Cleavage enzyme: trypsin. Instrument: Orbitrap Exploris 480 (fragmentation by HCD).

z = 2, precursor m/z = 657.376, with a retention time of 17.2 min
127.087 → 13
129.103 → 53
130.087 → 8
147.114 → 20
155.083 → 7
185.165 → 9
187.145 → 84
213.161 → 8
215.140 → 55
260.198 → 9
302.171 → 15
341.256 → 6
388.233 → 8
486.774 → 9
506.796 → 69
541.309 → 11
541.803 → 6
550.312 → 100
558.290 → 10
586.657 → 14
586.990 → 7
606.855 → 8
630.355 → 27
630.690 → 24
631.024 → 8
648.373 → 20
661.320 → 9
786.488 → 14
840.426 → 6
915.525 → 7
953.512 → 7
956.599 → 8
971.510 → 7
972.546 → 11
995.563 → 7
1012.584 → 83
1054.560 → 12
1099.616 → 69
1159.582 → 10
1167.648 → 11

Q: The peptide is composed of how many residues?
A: 11 amino acid residues.

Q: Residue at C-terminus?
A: K, that is, lysine.

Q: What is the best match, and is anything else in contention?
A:
1. TLSPELREQLK (99%)

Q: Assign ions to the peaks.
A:
- y1-18, 129.103
- y1-17, 130.087
- y1, 147.114
- a2, 187.145
- b2, 215.140
- y2, 260.198
- b3, 302.171
- y8(2+), 506.796
- y9-18(2+), 541.309
- y9-17(2+), 541.803
- y9(2+), 550.312
- y10(2+), 606.855
- p-18(2+), 648.373
- y6, 786.488
- y7, 915.525
- y8-17, 995.563
- y8, 1012.584
- b9, 1054.560
- y9, 1099.616
- b10, 1167.648

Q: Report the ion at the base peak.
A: The identity of the m/z 550.312 peak is y9(2+): the last 9 residues (SPELREQLK), charge 2+.

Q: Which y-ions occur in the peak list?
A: y1, y2, y6, y7, y8, y9 and y10.

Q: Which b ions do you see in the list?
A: b2, b3, b9 and b10.